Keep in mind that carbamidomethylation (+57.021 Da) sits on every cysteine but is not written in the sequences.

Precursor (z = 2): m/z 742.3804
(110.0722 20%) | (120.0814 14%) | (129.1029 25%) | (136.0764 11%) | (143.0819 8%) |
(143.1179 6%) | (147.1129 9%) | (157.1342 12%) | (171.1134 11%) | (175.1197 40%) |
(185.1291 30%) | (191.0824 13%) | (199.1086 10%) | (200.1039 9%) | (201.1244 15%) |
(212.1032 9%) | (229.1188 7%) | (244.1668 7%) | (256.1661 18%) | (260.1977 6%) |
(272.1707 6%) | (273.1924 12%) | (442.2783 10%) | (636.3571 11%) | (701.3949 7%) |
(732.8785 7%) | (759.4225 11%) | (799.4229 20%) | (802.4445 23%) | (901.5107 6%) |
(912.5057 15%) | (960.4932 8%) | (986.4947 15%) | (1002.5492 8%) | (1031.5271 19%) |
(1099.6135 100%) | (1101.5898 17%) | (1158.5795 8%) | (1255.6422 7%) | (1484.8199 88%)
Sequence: EVEDVLYGHPAVR
Match probability: 0.99
Modified residues: none
Calculated mass: 1482.7467 Da
Matched intensity: 23%
Bonds covered: 6 of 12
Organism: Streptomyces rimosus
Order not shown by the fragments: E1-V2, E3-V5, G8-H9, P10-V12
Peak annotations: 110.0722 = imm H, 136.0764 = imm Y, 175.1197 = y1+, 201.1244 = a2+, 229.1188 = b2+, 442.2783 = y4+, 636.3571 = y6+, 799.4229 = y7+, 912.5057 = y8+, 1255.6422 = y11+

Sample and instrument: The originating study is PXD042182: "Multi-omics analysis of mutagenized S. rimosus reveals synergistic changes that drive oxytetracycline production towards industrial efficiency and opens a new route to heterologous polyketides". Derived from Streptomyces rimosus subsp. rimosus. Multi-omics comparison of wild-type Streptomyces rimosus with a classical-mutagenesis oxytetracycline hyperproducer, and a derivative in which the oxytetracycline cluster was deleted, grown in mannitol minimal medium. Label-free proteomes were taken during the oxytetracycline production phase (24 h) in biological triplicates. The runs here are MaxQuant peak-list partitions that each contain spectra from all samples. Sample details: material: cells. Digestion of the proteins employed trypsin. The data come from Q Exactive HF. Multiply charged fragments may be listed at their singly charged m/z, since the data were charge-deconvoluted.